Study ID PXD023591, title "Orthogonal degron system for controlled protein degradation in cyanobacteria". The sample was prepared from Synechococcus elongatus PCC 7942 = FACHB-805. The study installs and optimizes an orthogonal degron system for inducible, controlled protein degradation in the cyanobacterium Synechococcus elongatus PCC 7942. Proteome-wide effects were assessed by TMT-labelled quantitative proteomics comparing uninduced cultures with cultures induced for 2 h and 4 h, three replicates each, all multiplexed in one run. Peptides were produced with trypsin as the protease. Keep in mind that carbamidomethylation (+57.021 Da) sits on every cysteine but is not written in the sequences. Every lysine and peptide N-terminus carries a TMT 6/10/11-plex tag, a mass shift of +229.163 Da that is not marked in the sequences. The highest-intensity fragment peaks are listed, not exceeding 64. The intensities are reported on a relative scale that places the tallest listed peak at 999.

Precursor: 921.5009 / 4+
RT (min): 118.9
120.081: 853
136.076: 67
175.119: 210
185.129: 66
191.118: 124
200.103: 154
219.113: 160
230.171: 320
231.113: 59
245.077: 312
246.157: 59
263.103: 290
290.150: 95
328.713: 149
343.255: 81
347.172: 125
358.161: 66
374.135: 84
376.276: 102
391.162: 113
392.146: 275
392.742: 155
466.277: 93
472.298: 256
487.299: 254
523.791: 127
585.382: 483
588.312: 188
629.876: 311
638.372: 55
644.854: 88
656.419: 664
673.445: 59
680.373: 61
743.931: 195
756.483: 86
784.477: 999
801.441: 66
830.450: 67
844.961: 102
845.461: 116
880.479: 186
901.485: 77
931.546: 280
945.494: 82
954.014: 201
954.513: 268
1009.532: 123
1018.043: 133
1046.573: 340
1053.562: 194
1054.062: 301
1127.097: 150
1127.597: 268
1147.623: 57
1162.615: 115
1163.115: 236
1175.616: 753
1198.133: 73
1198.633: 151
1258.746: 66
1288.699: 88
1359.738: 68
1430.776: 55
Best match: LELAQFDELAAFAQFASDLDKATQNQLAR
Confidence: probable, 90%
Error: +9.1 ppm
Intensity explained: 90%
Bonds covered: 24 of 28
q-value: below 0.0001
Order taken from the database: L19-D20, T23-N25, Q26-L27
Assignments:
| m/z | ion |
|---|---|
| 784.477 | b5 |
| 120.081 | immonium F |
| 1175.616 | b8 |
| 656.419 | b4 |
| 585.382 | b3 |
| 1046.573 | b7 |
| 230.171 | intact tag |
| 245.077 | internal-DE |
| 629.876 | y9++ |
| 1054.062 | y17++ M+1 |
| 263.103 | internal-FD |
| 931.546 | b6 |
| 392.146 | internal-FDE |
| 1127.597 | y18++ M+1 |
| 954.513 | y15++ M+1 |
| 472.298 | b2 |
| 487.299 | y4 |
| 1163.115 | y19++ M+1 |
| 175.119 | y1 |
| 954.014 | y15++ |
| 743.931 | y11++ |
| 1053.562 | y17++ |
| 880.479 | y14++ |
| 219.113 | internal-AF |
| 200.103 | internal-AQ |
| 1198.633 | y20++ M+1 |
| 1127.097 | y18++ |
| 1018.043 | y16++ |
| 347.172 | internal-AQF |
| 191.118 | internal-AF-CO |
| 1009.532 | y16-NH3++ |
| 845.461 | y13++ M+1 |
| 1162.615 | y19++ |
| 391.162 | internal-QFD |
| 844.961 | y13++ |
| 290.150 | internal-AAF |
| 1288.699 | b9 |
| 756.483 | a5 |
| 374.135 | internal-FDE-H2O |
| 945.494 | y15-NH3++ |
| 343.255 | b1 |
| 901.485 | y8 |
| 1198.133 | y20++ |
| 1359.738 | b10 |
| 830.450 | y7 |
| 185.129 | internal-LA |
| 801.441 | y12++ |
| 358.161 | internal-DEL |
| 1258.746 | y9 |
| 246.157 | y2 |
| 1147.623 | a8 |
| 1430.776 | b11 |